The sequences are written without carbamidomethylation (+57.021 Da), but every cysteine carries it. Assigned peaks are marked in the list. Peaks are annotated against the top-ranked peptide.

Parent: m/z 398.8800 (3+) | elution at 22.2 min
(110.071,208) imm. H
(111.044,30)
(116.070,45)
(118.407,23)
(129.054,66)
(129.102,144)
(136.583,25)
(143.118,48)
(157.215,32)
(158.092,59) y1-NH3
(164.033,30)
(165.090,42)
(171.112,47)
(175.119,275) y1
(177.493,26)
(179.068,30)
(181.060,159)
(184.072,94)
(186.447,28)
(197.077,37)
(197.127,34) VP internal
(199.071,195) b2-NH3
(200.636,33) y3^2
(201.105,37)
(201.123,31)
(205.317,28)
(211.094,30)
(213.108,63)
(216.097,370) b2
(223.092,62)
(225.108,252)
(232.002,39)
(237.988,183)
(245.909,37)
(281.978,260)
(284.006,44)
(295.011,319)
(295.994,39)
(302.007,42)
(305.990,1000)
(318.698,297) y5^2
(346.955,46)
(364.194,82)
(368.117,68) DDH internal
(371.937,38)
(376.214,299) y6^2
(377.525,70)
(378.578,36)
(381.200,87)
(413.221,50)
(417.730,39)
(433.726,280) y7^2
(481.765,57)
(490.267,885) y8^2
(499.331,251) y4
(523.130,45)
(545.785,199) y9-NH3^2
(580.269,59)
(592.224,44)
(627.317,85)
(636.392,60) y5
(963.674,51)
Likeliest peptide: SQIDDHVPKR 0.99
Share of listed intensity explained: 46%
Cleavages seen: 7 of 9
Precursor neutral mass: 1193.618 Da
Order not shown by the fragments: S1-Q2, P8-K9

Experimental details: The sample was sourced from Homo sapiens. The fragments were produced by HCD.